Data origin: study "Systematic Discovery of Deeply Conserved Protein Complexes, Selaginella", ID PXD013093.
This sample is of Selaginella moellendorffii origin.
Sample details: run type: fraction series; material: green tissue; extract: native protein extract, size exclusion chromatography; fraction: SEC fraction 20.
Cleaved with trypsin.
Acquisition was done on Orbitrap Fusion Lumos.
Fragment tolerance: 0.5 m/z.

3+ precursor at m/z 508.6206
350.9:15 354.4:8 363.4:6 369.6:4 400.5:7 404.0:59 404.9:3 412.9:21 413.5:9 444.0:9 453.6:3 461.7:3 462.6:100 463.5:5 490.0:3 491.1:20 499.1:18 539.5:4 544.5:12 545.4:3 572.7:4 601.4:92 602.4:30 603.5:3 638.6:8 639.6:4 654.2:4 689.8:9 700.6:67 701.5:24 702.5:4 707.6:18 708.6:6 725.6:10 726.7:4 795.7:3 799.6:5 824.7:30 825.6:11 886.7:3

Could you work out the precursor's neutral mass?
The m/z less the proton mass (1.00728), all multiplied by 3, is 1522.840 Da.

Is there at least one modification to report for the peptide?
No modification to report.

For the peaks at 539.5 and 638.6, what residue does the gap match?
Spacing 99.1 -> valine (V), residue mass 99.1.

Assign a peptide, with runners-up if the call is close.
KVPVDVSVVGYYAK
Est. probability: 0.99

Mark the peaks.
ion	m/z
y6++	350.9
b7-H2O++	354.4
y7++	400.5
b8-H2O++	404.0
b8++	412.9
y8++	444.0
b9++	462.6
b10++	491.1
b5	539.5
y4	544.5
y4 iso1	545.4
b11++	572.7
y5	601.4
y5 iso1	602.4
b6	638.6
b6 iso1	639.6
b12++	654.2
b13++ or y13-H2O++	689.8
y6	700.6
y6 iso1	701.5
b7-H2O	707.6
b7	725.6
b7 iso1	726.7
y7	799.6
b8	824.7
b8 iso1	825.6
y8	886.7

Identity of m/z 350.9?
The identity of the m/z 350.9 peak is y6++: the last 6 residues (VGYYAK), charge 2+.

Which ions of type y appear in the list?
y4, y5, y6, y7 and y8.

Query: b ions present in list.
b5, b6, b7, b8, b9, b10, b11 and b12.

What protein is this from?
glutamate synthase (ferredoxin) (SELMODRAFT_155359, D8SHF8), residues 82 to 95; number of other genes with the same peptide: 1.